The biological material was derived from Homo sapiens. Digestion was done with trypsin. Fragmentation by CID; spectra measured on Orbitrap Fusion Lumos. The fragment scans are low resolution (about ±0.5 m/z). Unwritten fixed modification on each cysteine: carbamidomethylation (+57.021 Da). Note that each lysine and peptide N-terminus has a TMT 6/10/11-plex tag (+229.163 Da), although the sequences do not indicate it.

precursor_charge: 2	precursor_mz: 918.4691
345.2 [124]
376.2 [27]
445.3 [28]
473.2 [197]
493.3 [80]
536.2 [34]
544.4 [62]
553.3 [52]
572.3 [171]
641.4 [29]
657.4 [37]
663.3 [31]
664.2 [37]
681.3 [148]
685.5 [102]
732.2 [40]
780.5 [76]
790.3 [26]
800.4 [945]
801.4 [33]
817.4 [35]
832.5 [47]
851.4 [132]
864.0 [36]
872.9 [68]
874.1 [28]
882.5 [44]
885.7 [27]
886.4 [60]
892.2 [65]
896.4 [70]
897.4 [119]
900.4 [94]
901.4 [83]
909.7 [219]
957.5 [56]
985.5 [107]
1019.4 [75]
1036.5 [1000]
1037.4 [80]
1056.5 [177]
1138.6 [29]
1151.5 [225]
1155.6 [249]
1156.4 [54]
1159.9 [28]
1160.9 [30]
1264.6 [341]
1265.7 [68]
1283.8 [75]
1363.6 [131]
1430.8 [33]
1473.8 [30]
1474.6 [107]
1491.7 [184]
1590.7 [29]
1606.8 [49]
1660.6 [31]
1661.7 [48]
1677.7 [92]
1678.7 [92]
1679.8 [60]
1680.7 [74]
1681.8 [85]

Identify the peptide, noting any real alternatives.
DQVLDNAAVQFCAR (firm)

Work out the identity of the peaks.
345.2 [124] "b1"
376.2 [27] "n/a"
445.3 [28] "a2"
473.2 [197] "b2"
493.3 [80] "n/a"
536.2 [34] "y4-NH3"
544.4 [62] "a3"
553.3 [52] "y4"
572.3 [171] "b3"
641.4 [29] "n/a"
657.4 [37] "a4"
663.3 [31] "y5-H2O"
664.2 [37] "y5-NH3"
681.3 [148] "y5"
685.5 [102] "b4"
732.2 [40] "n/a"
780.5 [76] "y6"
790.3 [26] "n/a"
800.4 [945] "b5"
801.4 [33] "b5 M+1"
817.4 [35] "n/a"
832.5 [47] "n/a"
851.4 [132] "y7"
864.0 [36] "n/a"
872.9 [68] "n/a"
874.1 [28] "n/a"
882.5 [44] "n/a"
885.7 [27] "n/a"
886.4 [60] "a6"
892.2 [65] "n/a"
896.4 [70] "b6-H2O"
897.4 [119] "b6-NH3"
900.4 [94] "n/a"
901.4 [83] "n/a"
909.7 [219] "precursor-H2O(2+)"
957.5 [56] "a7"
985.5 [107] "b7"
1019.4 [75] "y9-NH3"
1036.5 [1000] "y9"
1037.4 [80] "y9 M+1"
1056.5 [177] "b8"
1138.6 [29] "b9-NH3"
1151.5 [225] "y10"
1155.6 [249] "b9"
1156.4 [54] "b9 M+1"
1159.9 [28] "n/a"
1160.9 [30] "n/a"
1264.6 [341] "y11"
1265.7 [68] "n/a"
1283.8 [75] "b10"
1363.6 [131] "y12"
1430.8 [33] "b11"
1473.8 [30] "y13-H2O"
1474.6 [107] "y13-NH3"
1491.7 [184] "y13"
1590.7 [29] "b12"
1606.8 [49] "n/a"
1660.6 [31] "n/a"
1661.7 [48] "b13"
1677.7 [92] "n/a"
1678.7 [92] "n/a"
1679.8 [60] "n/a"
1680.7 [74] "n/a"
1681.8 [85] "n/a"